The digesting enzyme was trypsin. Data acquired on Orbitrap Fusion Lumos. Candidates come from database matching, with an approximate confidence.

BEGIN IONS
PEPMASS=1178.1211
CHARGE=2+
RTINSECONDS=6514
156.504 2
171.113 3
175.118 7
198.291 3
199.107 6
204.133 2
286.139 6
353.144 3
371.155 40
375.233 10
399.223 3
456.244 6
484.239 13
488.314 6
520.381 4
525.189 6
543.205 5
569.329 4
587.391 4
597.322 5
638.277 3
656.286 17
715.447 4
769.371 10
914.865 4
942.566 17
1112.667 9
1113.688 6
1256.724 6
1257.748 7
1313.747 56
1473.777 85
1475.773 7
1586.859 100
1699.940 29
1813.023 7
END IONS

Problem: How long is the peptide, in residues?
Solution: A total of 24 residues.

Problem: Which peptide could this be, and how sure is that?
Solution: GDPTGDIILC[+57.0215]GGSGLGGLQVISIR
Match probability: 99%

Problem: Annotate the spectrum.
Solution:
ion	m/z
y1	175.118
y3	375.233
y4	488.314
y5	587.391
y6	715.447
y9	942.566
y11	1112.667
y13	1256.724
y14	1313.747
y15	1473.777
y16	1586.859
y17	1699.940
y18	1813.023
b4	371.155
b6	543.205
b7	656.286
b8	769.371
b4-H2O	353.144
b6-H2O	525.189
b7-H2O	638.277
int GL	171.113
int PT	199.107
int GDI	286.139
int GDII	399.223
int PTGDI	484.239
int PTGDII	597.322

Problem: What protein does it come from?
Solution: Anaphase-promoting complex subunit 4 WD40 domain-containing protein (g.16689, A0A1B6G4E3, Cuerna arida), residues 326 to 349.

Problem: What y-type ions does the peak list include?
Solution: y1, y3, y4, y5, y6, y9, y11, y13, y14, y15, y16, y17 and y18.

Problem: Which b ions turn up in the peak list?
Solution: b4, b6, b7 and b8.